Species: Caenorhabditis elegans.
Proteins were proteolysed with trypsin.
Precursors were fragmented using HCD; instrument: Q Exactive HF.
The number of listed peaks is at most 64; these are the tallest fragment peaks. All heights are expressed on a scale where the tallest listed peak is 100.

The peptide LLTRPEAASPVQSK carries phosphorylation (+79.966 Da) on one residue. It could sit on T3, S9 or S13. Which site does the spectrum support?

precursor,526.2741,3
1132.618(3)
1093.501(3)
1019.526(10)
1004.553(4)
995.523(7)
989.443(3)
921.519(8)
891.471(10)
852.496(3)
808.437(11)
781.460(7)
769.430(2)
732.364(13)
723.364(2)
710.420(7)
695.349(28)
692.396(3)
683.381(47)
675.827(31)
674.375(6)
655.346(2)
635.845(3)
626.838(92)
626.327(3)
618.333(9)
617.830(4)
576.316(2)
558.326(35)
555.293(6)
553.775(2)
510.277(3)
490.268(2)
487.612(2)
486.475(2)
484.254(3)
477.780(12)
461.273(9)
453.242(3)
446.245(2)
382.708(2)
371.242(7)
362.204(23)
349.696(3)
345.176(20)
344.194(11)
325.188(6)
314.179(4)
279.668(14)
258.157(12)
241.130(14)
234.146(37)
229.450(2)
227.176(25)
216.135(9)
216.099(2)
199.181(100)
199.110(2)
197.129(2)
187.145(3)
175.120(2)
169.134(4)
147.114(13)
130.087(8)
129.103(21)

The modification sits at S9, so the peptide is LLTRPEAAS(+79.97)PVQSK. What is seen for y2+ at 234.146, y3+ at 362.204 and y5+ at 558.326 fits S9 and does not fit S13. b6+ at 710.420, b7+ at 781.460 and b8+ at 852.496 can be explained by S9 but not by T3.

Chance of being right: 99%
Fragment ions: 147.114 y1+ | 234.146 y2+ | 362.204 y3+ | 461.273 y4+ | 558.326 y5+ | 279.668 y5++ | 1093.501 y10+ | 675.827 y12++ | 732.364 y13++ | 227.176 b2+ | 710.420 b6+ | 781.460 b7+ | 852.496 b8+ | 129.103 y1-H2O+ | 130.087 y1-NH3+ | 216.135 y2-H2O+ | 344.194 y3-H2O+ | 345.176 y3-NH3+ | 314.179 y6-H3PO4++ | 349.696 y7-H3PO4++ | 769.430 y8-H3PO4+ | 995.523 y10-H3PO4+ | 576.316 y11-H3PO4++ | 626.838 y12-H3PO4++ | 683.381 y13-H3PO4++ | 723.364 y13-H2O++ | 921.519 b9-H3PO4+ | 199.181 a2+ | 169.134 int PV-CO | 197.129 int PV | 216.099 int QS | 258.157 int TR | 325.188 int PVQ | 371.242 int LTR | 484.254 int TRPE